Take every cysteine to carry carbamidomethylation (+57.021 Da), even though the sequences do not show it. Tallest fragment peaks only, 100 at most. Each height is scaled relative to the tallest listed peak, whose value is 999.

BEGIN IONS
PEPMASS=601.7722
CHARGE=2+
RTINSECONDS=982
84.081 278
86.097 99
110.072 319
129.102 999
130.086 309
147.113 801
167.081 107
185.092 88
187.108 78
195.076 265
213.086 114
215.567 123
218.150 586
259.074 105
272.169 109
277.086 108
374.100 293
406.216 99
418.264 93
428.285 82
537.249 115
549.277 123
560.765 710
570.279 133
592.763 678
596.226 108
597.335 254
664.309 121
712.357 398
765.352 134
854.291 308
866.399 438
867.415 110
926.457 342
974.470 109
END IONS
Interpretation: EM[Oxidation]DVDHEIAK [confident, 99%]
Modifications: oxidation on M2
Molecular formula: C49H79N13O20S
Mass error: +1.1 ppm
Matched intensity: 68%
Cleavages seen: 7 of 9
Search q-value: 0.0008
Measured neutral mass: 1201.530 Da
Order not fixed by the main ion series: H6-I8
Explained peaks: 84.081: imm(K-NH3) | 86.097: imm(L/I) | 110.072: imm(H) | 129.102: y1-H2O | 130.086: y1-NH3 | 147.113: y1 | 213.086: b2-CH4SO | 218.150: y2 | 259.074: b2-H2O | 277.086: b2 | 374.100: b3-H2O | 406.216: y7²⁺ | 537.249: y9²⁺ | 592.763: precursor-H2O²⁺ | 597.335: y5 | 712.357: y6 | 854.291: b7-H2O | 926.457: y8

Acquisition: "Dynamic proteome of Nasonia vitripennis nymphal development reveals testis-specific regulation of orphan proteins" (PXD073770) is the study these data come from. The sample is from Nasonia vitripennis. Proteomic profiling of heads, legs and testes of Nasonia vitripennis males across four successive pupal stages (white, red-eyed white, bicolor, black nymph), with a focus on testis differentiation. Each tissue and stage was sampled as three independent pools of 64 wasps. The proteins had been digested by trypsin. Acquisition instrument: Q Exactive HF.